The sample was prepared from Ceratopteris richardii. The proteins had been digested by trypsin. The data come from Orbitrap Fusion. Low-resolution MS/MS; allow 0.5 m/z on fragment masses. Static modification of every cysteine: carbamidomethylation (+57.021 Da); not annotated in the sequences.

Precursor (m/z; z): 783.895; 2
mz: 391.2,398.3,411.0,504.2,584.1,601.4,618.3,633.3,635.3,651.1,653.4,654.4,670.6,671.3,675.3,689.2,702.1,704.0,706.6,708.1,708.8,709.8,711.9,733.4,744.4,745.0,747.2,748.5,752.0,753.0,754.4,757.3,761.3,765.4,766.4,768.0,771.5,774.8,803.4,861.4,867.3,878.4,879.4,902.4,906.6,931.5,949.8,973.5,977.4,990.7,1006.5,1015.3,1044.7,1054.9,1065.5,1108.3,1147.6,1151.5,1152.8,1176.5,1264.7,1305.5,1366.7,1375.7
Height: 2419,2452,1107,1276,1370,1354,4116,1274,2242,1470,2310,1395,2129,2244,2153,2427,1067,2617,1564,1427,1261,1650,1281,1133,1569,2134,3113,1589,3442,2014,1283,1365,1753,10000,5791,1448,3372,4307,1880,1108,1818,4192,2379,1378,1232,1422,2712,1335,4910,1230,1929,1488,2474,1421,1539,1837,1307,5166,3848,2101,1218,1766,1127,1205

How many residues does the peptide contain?
It contains 14 residues.

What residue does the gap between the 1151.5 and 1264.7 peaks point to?
The observed gap, 113.2, agrees with the residue mass of leucine or isoleucine (L/I), 113.1.

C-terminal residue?
Arginine, symbol R.

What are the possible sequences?
NSTISSVLM[+15.9949]NLESR - 0.99

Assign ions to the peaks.
391.2: y3 +ESR | 504.2: y4 +L | 618.3: y5 +N | 765.4: y6 +M[+15.9949] | 878.4: y7 +L | 977.4: y8 +V | 1151.5: y10 +SS | 1264.7: y11 +I | 689.2: b7 | 1176.5: b11 | 1305.5: b12 +E | 671.3: b7-H2O | 931.5: b9-H2O | 774.8: precursor-H2O++ | 766.4: y6 isotope | 879.4: y7 isotope

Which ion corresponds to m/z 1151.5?
At m/z 1151.5: y10, corresponding to the last 10 residues (SSVLMNLESR), charge 1+.